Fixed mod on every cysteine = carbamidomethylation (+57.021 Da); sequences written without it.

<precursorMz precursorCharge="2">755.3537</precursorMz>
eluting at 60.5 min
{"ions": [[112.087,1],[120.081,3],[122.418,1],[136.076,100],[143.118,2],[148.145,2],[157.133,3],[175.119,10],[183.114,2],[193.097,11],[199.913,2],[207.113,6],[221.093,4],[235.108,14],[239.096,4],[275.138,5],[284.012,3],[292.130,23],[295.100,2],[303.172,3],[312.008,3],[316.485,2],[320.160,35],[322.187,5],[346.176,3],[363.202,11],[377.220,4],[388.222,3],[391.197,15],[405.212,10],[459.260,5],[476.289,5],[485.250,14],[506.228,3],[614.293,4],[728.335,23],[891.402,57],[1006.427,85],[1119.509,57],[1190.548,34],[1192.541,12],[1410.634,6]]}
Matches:
* VGYALDYNEYFR, probability 0.99
Chemical formula: C71H96N16O21
Precursor error: -0.5 ppm
Bonds covered: 10 of 11
Residues whose order the peaks leave open: G2-Y3
Explained peaks: imm Y at 136.076, y7 at 1006.427, y8 at 1119.509, y6 at 891.402, b3 at 320.160, y9 at 1190.548, internal-GYA at 292.130, y5 at 728.335, b4 at 391.197, internal-YA at 235.108, y3 at 485.250, a4 at 363.202, internal-GY-CO at 193.097, internal-GYAL at 405.212, y1 at 175.119, internal-YA-CO at 207.113, y11 at 1410.634, y2 at 322.187, internal-GY at 221.093, y4 at 614.293, imm F at 120.081, internal-LDYN at 506.228, imm R-NH3 at 112.087

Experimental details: Sample: Homo sapiens. Acquired with HCD fragmentation.